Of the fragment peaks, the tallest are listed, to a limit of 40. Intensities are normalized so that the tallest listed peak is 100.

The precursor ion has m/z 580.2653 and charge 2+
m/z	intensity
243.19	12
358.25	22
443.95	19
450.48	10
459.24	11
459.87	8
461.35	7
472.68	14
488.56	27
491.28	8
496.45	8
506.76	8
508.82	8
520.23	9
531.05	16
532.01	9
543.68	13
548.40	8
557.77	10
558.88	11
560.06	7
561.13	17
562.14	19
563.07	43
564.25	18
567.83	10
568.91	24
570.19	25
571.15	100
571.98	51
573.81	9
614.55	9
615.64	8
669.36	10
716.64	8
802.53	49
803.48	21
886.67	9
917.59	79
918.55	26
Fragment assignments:
y4 491.28
y7 802.53
y8 917.59
y8^2+ 459.24
b2 243.19
b3 358.25
b5 570.19
b6 669.36
precursor-H2O^2+ 571.15
y7 M+1 803.48
y8 M+1 918.55
Rank 1: IEDPDVNDSR (fairly high)
Modified residues: none; Theoretical neutral mass: 1158.5153 Da; Matched intensity: 47%; Bonds covered: 4 of 9; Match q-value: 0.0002; Observed mass: 1158.516 Da; Order not fixed by the main ion series: I1-E2, P4-D5, N7-R10

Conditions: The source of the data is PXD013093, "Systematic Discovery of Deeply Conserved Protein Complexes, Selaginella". Material from Selaginella moellendorffii was analysed. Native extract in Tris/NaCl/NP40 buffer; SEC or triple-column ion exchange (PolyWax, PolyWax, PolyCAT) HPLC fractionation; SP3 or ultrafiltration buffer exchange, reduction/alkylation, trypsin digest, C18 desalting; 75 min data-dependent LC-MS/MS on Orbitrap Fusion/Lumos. Sample details: run type: fraction series; material: green tissue; extract: native protein extract, size exclusion chromatography; fraction: SEC fraction 03. Enzymatic digestion was performed using trypsin. MS used: Orbitrap Fusion Lumos. Expect fragment mass errors of up to 0.5 m/z.